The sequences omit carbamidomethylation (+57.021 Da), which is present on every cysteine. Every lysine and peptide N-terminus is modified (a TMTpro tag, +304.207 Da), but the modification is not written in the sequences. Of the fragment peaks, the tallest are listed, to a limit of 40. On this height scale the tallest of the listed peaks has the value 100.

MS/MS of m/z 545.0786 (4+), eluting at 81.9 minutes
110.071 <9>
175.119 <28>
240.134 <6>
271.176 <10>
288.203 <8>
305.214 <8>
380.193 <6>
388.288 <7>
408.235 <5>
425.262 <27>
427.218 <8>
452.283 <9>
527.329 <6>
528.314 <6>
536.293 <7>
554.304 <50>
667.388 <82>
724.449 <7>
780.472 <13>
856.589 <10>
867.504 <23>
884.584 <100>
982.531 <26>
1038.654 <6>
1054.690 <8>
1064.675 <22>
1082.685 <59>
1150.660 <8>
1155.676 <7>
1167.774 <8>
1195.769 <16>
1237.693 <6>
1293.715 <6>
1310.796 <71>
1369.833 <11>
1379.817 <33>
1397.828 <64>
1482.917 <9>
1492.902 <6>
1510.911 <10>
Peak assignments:
| m/z | ion |
|---|---|
| 175.119 | y1 |
| 288.203 | y2 |
| 425.262 | y3 |
| 554.304 | y4 |
| 667.388 | y5 |
| 780.472 | y6 |
| 867.504 | y7 |
| 982.531 | y8 |
| 1293.715 | y11 |
| 452.283 | b1 |
| 884.584 | b2 |
| 1082.685 | b4 |
| 1195.769 | b5 |
| 1310.796 | b6 |
| 1397.828 | b7 |
| 1510.911 | b8 |
| 271.176 | y2-NH3 |
| 408.235 | y3-NH3 |
| 536.293 | y4-H2O |
| 1064.675 | b4-H2O |
| 1379.817 | b7-H2O |
| 1492.902 | b8-H2O |
| 856.589 | a2 |
| 1054.690 | a4 |
| 1167.774 | a5 |
| 1369.833 | a7 |
| 1482.917 | a8 |
| 380.193 | int. IEH |
| 427.218 | int. PTID |
| 110.071 | imm(H) |
| 305.214 | cleaved tag |
Top hit: FKPTIDSIIEHLR
Reliability: 0.99
PTMs: only the fixed ones | Calculated mass: 2176.2865 Da | Precursor mass error: -0.6 ppm | Share of listed intensity explained: 93% | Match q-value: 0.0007 | Taxon: Rattus norvegicus | Neutral mass: 2176.285 Da | Termini: one end was not made by the enzyme | Stretches of unproven order: P3-T4

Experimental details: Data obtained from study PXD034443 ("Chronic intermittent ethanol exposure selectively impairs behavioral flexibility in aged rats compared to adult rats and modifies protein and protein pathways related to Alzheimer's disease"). The sample was taken from Rattus norvegicus. Recorded for this sample: material: hippocampus; time: young adult (8 weeks old at start); tmt mix: ethanol gavage and water gavage rats; fraction: 19. The proteins underwent trypsin digestion. Spectra from Q Exactive HF.